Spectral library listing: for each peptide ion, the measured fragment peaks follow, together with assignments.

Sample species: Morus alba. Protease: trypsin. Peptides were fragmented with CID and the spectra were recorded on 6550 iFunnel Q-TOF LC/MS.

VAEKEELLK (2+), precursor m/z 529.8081
BEGIN PEAKS
	mz 72.080 intens 61 = imm V
	mz 84.078 intens 19
	mz 86.096 intens 100 = imm L/I
	mz 132.101 intens 12
	mz 133.081 intens 9
	mz 135.040 intens 9
	mz 141.099 intens 22
	mz 143.115 intens 15 = a2
	mz 147.115 intens 43 = y1
	mz 171.113 intens 24 = b2
	mz 177.111 intens 17
	mz 183.148 intens 26
	mz 184.056 intens 21
	mz 185.164 intens 8
	mz 189.085 intens 9
	mz 191.062 intens 14
	mz 215.135 intens 20
	mz 229.148 intens 16
	mz 242.179 intens 9
	mz 260.200 intens 20 = y2
	mz 286.164 intens 13
	mz 358.197 intens 14
	mz 366.085 intens 10
	mz 377.425 intens 18
	mz 399.689 intens 10
	mz 415.705 intens 33
	mz 428.250 intens 11 = b4
	mz 441.581 intens 12
	mz 444.753 intens 20 = y7²⁺
	mz 454.340 intens 12
	mz 455.748 intens 10
	mz 472.287 intens 12
	mz 475.283 intens 12
	mz 480.274 intens 8 = y8²⁺
	mz 480.785 intens 13
	mz 489.607 intens 8
	mz 489.691 intens 16
	mz 496.177 intens 11
	mz 502.327 intens 11 = y4
	mz 503.304 intens 9
	mz 507.239 intens 10
	mz 517.269 intens 9
	mz 518.566 intens 19
	mz 520.805 intens 13 = parent-H2O²⁺
	mz 554.185 intens 13
	mz 557.287 intens 12 = b5
	mz 565.219 intens 12
	mz 579.307 intens 14
	mz 599.299 intens 13
	mz 644.339 intens 17
	mz 686.348 intens 8 = b6
	mz 687.331 intens 9
	mz 695.369 intens 12
	mz 700.362 intens 13
	mz 702.347 intens 15
	mz 713.842 intens 15
	mz 756.420 intens 15
	mz 771.364 intens 18
	mz 786.370 intens 10
	mz 799.399 intens 10
	mz 858.480 intens 10
	mz 888.499 intens 11 = y7
	mz 912.490 intens 9 = b8
	mz 1090.568 intens 8
END PEAKS
Conf.: 98%